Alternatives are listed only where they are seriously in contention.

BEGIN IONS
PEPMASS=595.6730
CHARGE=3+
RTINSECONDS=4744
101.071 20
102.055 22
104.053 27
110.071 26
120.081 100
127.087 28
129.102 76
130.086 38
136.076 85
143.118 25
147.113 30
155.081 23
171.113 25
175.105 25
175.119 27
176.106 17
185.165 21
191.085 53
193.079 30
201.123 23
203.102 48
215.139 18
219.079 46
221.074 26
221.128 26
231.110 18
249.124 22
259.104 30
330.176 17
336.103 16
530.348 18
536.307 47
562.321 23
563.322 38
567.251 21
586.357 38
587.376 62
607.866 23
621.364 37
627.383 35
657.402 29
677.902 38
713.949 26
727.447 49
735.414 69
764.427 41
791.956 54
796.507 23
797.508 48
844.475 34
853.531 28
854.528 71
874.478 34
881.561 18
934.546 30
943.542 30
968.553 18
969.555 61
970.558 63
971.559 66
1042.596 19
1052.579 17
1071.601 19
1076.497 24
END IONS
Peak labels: y1 at 175.119; y5 at 627.383; y8 at 934.546; y9 at 1071.601; y9^2 at 536.307; y11^2 at 621.364; y12^2 at 677.902; y13^2 at 735.414; y14^2 at 791.956; b2 at 203.102; a2 at 175.105; E immonium at 102.055; H immonium at 110.071
Candidate: TTIDLGIHGLHPELIR
Estimated probability: 99%
Close rivals: none
PTMs: none | Elemental formula: C80H133N23O23 | Precursor error: +1.5 ppm | Intensity explained: 21% | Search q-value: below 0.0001

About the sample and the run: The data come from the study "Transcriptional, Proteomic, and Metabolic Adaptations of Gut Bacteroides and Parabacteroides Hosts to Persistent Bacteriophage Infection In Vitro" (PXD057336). Proteolysis: trypsin. Fragmentation by HCD; spectra measured on Orbitrap Exploris 480.